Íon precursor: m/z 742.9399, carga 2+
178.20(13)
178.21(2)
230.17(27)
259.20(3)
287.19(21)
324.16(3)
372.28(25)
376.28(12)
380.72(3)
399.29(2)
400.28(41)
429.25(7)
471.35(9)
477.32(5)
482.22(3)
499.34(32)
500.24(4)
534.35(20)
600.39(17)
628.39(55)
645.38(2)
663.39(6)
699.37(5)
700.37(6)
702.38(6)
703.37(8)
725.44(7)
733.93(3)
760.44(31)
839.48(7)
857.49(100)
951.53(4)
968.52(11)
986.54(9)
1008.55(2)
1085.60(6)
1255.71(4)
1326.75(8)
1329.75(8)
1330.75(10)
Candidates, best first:
1) (+229.16)-GIVEPPEGTK(+229.16) (confidence 99%)
Molecular formula: C61[13C]8H115N13[15N]2O20
Precursor error: +0.0 ppm
Precursor neutral mass: 1483.865 Da
Labelled peaks:
  230.17 cleaved tag
  259.20 a1
  287.19 b1
  324.16 int EPP
  372.28 a2
  376.28 y1
  380.72 y5 2+
  400.28 b2
  429.25 y6 2+
  471.35 a3
  477.32 y2
  482.22 int PPEGT
  499.34 b3
  534.35 y3
  600.39 a4
  628.39 b4
  645.38 y4-H2O
  663.39 y4
  725.44 b5
  733.93 precursor-H2O 2+
  760.44 y5
  839.48 y6-H2O
  857.49 y6
  951.53 b7
  968.52 y7-H2O
  986.54 y7
  1008.55 b8
  1085.60 y8

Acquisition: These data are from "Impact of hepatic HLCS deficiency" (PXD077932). The specimen is from Mus musculus. Proteolysis: trypsin. The instrument in this experiment was Orbitrap Fusion Lumos; ions were fragmented by HCD.